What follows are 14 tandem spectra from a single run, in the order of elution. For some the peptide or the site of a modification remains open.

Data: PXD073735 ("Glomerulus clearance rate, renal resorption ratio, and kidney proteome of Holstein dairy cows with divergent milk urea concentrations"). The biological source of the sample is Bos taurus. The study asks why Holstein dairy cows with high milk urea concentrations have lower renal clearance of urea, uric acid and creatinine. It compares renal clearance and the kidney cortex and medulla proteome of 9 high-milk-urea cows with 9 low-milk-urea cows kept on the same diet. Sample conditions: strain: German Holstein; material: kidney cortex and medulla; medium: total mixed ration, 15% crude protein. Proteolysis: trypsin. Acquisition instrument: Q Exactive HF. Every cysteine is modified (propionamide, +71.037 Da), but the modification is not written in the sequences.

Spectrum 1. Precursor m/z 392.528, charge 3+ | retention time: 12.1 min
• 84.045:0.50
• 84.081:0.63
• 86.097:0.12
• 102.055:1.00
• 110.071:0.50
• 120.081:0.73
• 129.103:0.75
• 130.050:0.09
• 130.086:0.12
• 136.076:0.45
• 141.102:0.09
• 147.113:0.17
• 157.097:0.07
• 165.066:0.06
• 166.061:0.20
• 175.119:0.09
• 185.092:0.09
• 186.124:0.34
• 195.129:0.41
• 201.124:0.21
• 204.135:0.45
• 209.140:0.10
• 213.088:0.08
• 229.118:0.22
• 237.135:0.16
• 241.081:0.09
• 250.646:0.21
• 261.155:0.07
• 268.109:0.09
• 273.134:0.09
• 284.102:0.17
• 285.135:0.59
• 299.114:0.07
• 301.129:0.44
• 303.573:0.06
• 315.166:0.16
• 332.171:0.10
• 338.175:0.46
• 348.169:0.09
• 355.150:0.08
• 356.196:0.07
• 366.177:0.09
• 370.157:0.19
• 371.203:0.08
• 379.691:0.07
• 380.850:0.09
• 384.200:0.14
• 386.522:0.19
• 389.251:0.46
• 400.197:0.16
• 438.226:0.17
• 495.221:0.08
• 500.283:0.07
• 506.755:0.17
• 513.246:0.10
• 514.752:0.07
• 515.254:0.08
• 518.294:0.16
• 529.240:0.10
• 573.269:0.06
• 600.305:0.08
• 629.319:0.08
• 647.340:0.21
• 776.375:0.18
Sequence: FH[Oxidation]VEEEGKGK (confidence 70%); alternatively none of these (confidence 30%)
Annotation:
84.045	immonium E-H2O
84.081	immonium K-NH3
102.055	immonium E
110.071	immonium H
120.081	immonium F
129.103	y1-H2O+
130.086	y1-NH3+
147.113	y1+
186.124	y2-H2O+
195.129	y4++
204.135	y2+
250.646	y5-H2O++
273.134	a2+
301.129	b2+
315.166	y6-H2O++
379.691	y7-H2O++
386.522	p-H2O+++
389.251	y4+
400.197	b3+
438.226	y8++
500.283	y5-H2O+
514.752	y9++
515.254	y9++ isotope
518.294	y5+
529.240	b4+
629.319	y6-H2O+
647.340	y6+
776.375	y7+

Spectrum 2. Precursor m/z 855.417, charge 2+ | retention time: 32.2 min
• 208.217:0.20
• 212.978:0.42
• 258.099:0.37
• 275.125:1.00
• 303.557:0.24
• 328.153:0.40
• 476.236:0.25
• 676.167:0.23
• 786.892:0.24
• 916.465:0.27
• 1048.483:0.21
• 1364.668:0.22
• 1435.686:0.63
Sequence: HHAAYVN[Deamidated]NLNVAEEK (confidence 70%); alternatively HHAAYVNN[Deamidated]LNVAEEK (confidence 10%); alternatively HHAAYVNNLN[Deamidated]VAEEK (confidence 5%); alternatively none of these (confidence 15%)
Same sequence; the site is what is uncertain.
Annotation, taking the likeliest candidate:
275.125	b2+
328.153	b3-H2O+
476.236	y4+
786.892	y14++
916.465	y8+
1364.668	y12+
1435.686	y13+

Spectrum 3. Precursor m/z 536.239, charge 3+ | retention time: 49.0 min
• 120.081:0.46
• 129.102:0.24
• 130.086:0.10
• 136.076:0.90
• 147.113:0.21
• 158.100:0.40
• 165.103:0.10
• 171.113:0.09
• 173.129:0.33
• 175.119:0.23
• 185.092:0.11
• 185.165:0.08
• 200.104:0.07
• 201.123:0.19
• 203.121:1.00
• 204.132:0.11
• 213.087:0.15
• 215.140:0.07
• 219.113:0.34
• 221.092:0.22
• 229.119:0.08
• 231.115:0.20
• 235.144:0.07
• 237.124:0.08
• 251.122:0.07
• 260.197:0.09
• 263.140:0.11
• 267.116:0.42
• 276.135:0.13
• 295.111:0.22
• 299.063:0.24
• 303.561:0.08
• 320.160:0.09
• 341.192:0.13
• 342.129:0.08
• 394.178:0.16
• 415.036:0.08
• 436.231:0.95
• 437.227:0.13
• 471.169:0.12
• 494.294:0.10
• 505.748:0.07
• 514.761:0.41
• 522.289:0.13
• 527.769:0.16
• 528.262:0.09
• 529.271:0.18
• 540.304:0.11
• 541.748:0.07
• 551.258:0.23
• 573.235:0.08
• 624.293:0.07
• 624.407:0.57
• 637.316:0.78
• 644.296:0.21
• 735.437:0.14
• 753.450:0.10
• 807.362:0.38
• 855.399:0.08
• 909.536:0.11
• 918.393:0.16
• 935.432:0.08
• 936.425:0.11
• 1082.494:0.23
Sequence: MVYMFQYDSTHGK (confidence 99%)
Annotation:
120.081	immonium F
129.102	y1-H2O+
130.086	y1-NH3+
136.076	immonium Y
147.113	y1+
203.121	a2+
204.132	y2+
231.115	b2+
341.192	y3+
394.178	b3+
529.271	y5+
541.748	y9++
644.296	y6+
807.362	y7+
918.393	y8-NH3+
935.432	y8+
1082.494	y9+

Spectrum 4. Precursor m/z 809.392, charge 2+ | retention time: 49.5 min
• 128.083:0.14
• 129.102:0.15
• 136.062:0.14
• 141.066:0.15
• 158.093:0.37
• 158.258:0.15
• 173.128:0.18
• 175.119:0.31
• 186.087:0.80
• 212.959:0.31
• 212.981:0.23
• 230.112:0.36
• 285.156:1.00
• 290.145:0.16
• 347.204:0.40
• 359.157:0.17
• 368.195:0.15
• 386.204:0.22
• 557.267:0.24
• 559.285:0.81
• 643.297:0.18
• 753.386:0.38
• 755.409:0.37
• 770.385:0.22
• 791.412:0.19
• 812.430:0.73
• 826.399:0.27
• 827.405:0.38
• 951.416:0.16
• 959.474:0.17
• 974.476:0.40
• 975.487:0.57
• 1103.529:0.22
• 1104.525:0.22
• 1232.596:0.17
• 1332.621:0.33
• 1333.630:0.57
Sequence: unassigned

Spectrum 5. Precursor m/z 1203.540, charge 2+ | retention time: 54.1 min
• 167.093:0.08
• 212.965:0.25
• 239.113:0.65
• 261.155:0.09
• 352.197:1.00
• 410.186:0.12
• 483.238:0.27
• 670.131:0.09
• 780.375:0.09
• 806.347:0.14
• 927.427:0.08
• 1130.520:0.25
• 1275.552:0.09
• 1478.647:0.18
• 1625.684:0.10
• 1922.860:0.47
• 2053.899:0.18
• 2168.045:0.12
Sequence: THIMPAEFSSCPLNSDEDVNK isolated at M+1 (confidence 90%)
Annotation:
239.113	b2+
261.155	y2+
352.197	b3+
483.238	b4+
780.375	b7+
806.347	y7+
927.427	b8+
1130.520	y10+
1275.552	b11+
1478.647	y13+
1625.684	y14+
1922.860	y17+
2053.899	y18+

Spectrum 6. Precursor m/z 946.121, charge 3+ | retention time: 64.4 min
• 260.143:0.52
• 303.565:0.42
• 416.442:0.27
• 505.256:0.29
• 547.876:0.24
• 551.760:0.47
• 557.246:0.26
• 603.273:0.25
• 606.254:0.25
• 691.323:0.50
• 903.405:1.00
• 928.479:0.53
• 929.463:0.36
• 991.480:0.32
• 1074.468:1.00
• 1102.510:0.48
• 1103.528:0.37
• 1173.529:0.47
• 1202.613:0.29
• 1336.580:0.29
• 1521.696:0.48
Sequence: CISEVQASNVVLGQYVGNPDGEGEATK isolated at M+1 (confidence 90%)
Annotation:
260.143	a2+
505.256	y5+
603.273	b5+
691.323	y7+
903.405	y9+
1074.468	y11+
1102.510	b10+
1173.529	y12+
1336.580	y13+
1521.696	y15+

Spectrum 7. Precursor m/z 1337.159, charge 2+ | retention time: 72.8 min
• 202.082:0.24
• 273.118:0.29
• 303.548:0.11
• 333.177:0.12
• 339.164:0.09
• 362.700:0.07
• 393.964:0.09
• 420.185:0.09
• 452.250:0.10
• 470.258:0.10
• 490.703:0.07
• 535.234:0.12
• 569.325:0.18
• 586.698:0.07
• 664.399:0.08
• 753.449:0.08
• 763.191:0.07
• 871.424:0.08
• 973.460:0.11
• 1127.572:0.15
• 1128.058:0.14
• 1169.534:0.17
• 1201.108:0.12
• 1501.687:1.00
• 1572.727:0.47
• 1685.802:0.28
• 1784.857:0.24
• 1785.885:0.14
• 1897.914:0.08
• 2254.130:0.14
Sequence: NSAFPTGTIVLAPSGWTTHSISN[Deamidated]GEK (confidence 85%); alternatively none of these (confidence 15%)
Annotation:
202.082	b2+
273.118	b3+
333.177	y3+
420.185	b4+
470.258	internal-PTGTI
535.234	y5+
569.325	internal-PTGTIV
871.424	b9-H2O+
973.460	y9+
1127.572	y22++
1201.108	y23++
1501.687	y14+
1572.727	y15+
1685.802	y16+
1784.857	y17+
2254.130	y22+

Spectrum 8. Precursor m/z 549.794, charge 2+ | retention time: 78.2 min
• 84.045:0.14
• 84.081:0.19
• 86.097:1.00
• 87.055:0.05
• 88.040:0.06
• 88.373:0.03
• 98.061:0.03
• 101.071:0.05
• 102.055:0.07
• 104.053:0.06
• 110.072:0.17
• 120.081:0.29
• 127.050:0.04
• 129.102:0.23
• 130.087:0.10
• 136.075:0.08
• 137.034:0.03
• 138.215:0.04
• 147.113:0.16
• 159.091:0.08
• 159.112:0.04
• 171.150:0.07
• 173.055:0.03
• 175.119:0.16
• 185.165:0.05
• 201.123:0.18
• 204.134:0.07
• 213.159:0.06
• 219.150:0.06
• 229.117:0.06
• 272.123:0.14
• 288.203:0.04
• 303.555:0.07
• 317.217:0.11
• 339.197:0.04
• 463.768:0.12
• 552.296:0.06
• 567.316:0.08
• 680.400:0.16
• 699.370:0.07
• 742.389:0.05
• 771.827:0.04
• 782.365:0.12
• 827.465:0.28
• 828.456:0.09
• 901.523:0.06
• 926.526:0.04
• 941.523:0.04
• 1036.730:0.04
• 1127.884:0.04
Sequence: GDVFLLDLGK + a sodium ion in place of a proton (+21.982 Da) (site open) (confidence 90%)
Annotation:
84.081	immonium K-NH3
86.097	immonium L/I
88.040	immonium D
120.081	immonium F
129.102	y1-H2O+
130.087	y1-NH3+
147.113	y1+
173.055	b2+
204.134	y2+
272.123	b3+
317.217	y3+
463.768	y8++
567.316	y5+
680.400	y6+
782.365	b7+
827.465	y7+
926.526	y8+

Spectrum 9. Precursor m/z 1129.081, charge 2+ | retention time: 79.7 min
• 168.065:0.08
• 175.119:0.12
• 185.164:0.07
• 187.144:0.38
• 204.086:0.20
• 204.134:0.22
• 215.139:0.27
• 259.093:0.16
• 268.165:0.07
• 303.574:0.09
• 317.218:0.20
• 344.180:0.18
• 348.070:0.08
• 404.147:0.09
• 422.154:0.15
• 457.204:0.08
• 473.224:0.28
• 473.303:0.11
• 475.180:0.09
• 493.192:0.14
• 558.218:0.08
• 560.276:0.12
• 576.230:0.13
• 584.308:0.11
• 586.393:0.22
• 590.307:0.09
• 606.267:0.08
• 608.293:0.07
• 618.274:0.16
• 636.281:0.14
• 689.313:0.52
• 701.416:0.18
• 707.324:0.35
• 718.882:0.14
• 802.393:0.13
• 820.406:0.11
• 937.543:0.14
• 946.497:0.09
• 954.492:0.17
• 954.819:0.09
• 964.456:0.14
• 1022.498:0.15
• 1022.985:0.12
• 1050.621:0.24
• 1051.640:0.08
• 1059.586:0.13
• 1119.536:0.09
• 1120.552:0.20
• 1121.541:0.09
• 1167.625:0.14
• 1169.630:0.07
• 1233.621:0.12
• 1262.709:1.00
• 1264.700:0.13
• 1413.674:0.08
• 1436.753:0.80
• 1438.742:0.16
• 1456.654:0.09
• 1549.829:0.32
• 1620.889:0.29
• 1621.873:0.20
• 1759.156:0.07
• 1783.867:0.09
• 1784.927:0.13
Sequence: TIEEYAICPDLHVDLGVLGK isolated at M+1 (confidence 99%)
Annotation:
187.144	a2+
204.134	y2+
215.139	b2+
259.093	internal-EE
317.218	y3+
344.180	b3+
404.147	internal-EEY-H2O
422.154	internal-EEY
473.224	b4+
473.303	y5+
493.192	internal-EEYA
586.393	y6+
608.293	a5+
618.274	b5-H2O+
636.281	b5+
689.313	b6-H2O+
701.416	y7+
707.324	b6+
718.882	y13++
802.393	b7-H2O+
820.406	b7+
937.543	y9+
1050.621	y10+
1262.709	y12+
1436.753	y13+
1456.654	b12+
1549.829	y14+
1620.889	y15+
1783.867	b15+

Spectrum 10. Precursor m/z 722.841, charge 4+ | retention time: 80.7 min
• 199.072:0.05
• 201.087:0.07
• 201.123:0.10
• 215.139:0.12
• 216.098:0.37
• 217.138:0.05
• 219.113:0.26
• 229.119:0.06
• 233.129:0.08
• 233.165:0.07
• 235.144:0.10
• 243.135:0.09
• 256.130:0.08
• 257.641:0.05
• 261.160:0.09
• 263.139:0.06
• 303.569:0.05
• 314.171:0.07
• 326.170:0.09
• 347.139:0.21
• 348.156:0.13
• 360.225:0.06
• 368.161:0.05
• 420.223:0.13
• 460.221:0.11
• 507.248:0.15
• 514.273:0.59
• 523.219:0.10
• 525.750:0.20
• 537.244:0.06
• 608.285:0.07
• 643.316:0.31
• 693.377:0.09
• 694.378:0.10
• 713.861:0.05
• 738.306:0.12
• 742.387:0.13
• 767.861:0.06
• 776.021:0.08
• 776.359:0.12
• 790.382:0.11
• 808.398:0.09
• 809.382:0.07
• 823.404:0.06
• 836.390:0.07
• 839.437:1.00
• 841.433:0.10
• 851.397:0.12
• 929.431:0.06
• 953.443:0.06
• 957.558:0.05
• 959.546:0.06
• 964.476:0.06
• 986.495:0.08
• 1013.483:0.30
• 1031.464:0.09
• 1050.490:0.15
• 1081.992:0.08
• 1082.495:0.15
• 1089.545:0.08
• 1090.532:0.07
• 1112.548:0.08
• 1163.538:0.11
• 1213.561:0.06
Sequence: SQMIYDIIDNSQGFYVCPVEPQNR isolated at M+1 (confidence 95%)
Annotation:
199.072	b2-NH3+
201.123	internal-DI-CO
216.098	b2+
229.119	internal-DI
235.144	internal-YV-CO
257.641	y4++
263.139	internal-YV
326.170	internal-PVE
347.139	b3+
368.161	internal-GFY
420.223	y7++
460.221	b4+
507.248	y8++
514.273	y4+
523.219	internal-MIYD
643.316	y5+
738.306	b6+
742.387	y6+
823.404	a7+
839.437	y7+
851.397	b7+
953.443	y16-H2O++
964.476	b8+
1013.483	y8+
1112.548	y9+

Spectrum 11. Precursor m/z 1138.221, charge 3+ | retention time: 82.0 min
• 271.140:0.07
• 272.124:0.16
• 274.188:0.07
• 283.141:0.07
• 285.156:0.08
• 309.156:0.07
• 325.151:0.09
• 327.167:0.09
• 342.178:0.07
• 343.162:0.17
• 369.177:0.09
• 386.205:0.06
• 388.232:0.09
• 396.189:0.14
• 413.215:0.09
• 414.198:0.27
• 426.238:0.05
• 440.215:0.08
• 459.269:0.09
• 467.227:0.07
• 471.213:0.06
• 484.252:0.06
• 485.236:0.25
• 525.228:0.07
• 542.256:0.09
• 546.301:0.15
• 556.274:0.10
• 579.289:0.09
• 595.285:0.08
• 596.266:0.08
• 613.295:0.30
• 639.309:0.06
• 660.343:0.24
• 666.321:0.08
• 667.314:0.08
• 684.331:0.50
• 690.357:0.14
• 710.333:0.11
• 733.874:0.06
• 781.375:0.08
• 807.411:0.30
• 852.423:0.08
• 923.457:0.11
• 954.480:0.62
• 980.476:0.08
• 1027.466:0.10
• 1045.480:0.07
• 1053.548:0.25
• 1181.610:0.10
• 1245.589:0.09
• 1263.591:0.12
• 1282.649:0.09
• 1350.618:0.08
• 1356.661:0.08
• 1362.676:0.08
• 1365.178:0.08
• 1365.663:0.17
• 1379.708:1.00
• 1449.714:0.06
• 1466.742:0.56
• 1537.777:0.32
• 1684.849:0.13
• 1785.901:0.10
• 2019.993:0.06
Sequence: AEAAAAQAPAAGPGQMSFTFASPTQVFFNSANVR (confidence 99%)
Annotation:
271.140	internal-AAQ
272.124	b3+
274.188	y2+
283.141	internal-PGQ
285.156	internal-ANV
309.156	internal-PTQ-H2O
325.151	b4-H2O+
327.167	internal-PTQ
342.178	internal-AAAQ
343.162	b4+
386.205	a5+
388.232	y3+
396.189	b5-H2O+
414.198	b5+
426.238	internal-PTQV
459.269	y4+
467.227	b6-H2O+
485.236	b6+
546.301	y5+
595.285	b7-H2O+
596.266	b7-NH3+
613.295	b7+
660.343	y6+
666.321	b8-H2O+
684.331	b8+
690.357	y12++
733.874	y13++
807.411	y7+
852.423	b10+
923.457	b11+
954.480	y8+
980.476	b12+
1053.548	y9+
1181.610	y10+
1245.589	y23++
1282.649	y11+
1362.676	y12-NH3+
1379.708	y12+
1449.714	y13-NH3+
1466.742	y13+
1537.777	y14+
1684.849	y15+
1785.901	y16+
2019.993	y18+

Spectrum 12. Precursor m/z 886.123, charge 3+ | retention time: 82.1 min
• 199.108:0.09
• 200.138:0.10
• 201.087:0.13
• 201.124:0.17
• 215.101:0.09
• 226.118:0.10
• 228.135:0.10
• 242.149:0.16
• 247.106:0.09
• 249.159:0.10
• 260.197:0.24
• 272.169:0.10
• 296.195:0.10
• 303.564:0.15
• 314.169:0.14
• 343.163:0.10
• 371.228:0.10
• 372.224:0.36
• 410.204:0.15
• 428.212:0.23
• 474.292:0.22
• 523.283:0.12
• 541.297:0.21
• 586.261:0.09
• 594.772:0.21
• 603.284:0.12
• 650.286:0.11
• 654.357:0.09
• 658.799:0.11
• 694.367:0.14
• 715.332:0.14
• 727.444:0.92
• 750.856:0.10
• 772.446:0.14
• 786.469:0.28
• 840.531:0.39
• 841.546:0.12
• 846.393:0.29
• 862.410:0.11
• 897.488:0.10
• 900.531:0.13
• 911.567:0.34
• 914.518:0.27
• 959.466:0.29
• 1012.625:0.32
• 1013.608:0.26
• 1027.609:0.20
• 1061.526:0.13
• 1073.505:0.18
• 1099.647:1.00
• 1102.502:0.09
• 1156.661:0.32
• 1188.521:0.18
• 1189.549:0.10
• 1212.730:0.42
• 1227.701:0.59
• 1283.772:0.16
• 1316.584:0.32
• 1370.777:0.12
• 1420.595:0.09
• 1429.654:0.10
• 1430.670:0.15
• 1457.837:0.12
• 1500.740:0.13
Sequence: KLEGDSTDLNDQIAELQAQIAE[Methyl]LK (confidence 85%); alternatively none of these (confidence 15%)
Annotation:
260.197	y2+
314.169	internal-IAE
343.163	internal-DLN
371.228	b3+
428.212	internal-DQIA
474.292	y4+
586.261	b11-NH3++
594.772	b11++
650.286	b12-NH3++
658.799	b12++
715.332	b13++
750.856	b14++
786.469	y7+
846.393	b8+
897.488	y8-NH3+
914.518	y8+
959.466	b9+
1027.609	y9+
1073.505	b10+
1156.661	y10+
1188.521	b11+
1227.701	y11+
1316.584	b12+
1429.654	b13+
1430.670	b13+ isotope
1500.740	b14+

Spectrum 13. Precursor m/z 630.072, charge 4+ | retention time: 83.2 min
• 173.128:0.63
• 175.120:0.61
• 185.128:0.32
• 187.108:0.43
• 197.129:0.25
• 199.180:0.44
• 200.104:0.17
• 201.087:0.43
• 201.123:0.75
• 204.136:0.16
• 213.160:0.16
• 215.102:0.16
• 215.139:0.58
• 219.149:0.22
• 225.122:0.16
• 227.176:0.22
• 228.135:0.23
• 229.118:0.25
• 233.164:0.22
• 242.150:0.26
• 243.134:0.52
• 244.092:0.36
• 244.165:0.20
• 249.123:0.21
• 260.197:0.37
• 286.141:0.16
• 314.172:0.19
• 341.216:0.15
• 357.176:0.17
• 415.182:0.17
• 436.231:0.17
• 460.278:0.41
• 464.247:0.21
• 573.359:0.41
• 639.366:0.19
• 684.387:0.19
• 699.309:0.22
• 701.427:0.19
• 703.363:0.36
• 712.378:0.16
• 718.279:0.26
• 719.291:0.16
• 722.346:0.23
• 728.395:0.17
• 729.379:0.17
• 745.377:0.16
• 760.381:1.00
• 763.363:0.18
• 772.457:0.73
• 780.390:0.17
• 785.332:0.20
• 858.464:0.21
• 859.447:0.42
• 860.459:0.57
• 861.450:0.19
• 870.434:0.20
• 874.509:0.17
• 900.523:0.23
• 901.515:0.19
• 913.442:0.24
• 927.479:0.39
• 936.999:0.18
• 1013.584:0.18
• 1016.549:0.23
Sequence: LEGDSTDLNDQIAELQAQIAELK isolated at M+3 (confidence 85%); alternatively none of these (confidence 15%)
Annotation:
215.139	a2+
225.122	b2-H2O+
243.134	b2+
260.197	y2+
314.172	internal-IAE
357.176	internal-DQI
415.182	b4+
460.278	y4+
573.359	y5+
684.387	y6-NH3+
701.427	y6+
718.279	b7+
772.457	y7+
900.523	y8+
1013.584	y9+

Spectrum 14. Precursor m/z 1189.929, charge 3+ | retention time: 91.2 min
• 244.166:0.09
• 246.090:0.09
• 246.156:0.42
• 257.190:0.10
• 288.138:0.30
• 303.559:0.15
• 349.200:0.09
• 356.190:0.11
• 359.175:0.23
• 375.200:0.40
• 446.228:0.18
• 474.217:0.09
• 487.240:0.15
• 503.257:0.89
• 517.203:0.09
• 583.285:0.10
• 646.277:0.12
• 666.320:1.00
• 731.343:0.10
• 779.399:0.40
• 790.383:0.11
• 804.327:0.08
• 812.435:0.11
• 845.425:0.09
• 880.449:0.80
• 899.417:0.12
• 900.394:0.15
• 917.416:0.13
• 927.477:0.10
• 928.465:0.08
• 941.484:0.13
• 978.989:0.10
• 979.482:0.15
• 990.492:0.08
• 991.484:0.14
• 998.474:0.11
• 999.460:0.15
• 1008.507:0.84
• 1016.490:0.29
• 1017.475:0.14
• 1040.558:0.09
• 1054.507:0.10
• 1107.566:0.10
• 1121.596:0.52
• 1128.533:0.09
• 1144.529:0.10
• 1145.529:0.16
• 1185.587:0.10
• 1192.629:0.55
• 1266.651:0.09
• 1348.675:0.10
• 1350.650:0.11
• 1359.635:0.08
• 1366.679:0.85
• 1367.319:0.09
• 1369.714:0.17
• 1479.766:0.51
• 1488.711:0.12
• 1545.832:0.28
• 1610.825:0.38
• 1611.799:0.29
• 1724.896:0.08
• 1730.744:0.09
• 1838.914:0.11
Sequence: GMVWNTDLVETLELQNLMLCALQTIYGAEAR isolated at M+1 (confidence 75%); alternatively GMVWNTDLVETLELQN[Deamidated]LMLCALQTIYGAEAR (confidence 20%)
A deamidated peptide is hard to tell from a heavier isotope of the unmodified one.
Annotation, taking the likeliest candidate:
246.090	internal-CA
246.156	y2+
288.138	b3+
356.190	internal-LQN
359.175	internal-NLM
375.200	y3+
446.228	y4+
474.217	b4+
503.257	y5+
517.203	internal-WNTD
666.320	y6+
779.399	y7+
804.327	b7+
880.449	y8+
899.417	b8-H2O+
900.394	b8-NH3+
917.416	b8+
990.492	y9-H2O+
991.484	y9-NH3+
998.474	b9-H2O+
999.460	b9-NH3+
1008.507	y9+
1016.490	b9+
1121.596	y10+
1145.529	b10+
1192.629	y11+
1348.675	y12-H2O+
1366.679	y12+
1479.766	y13+
1488.711	b13+
1610.825	y14+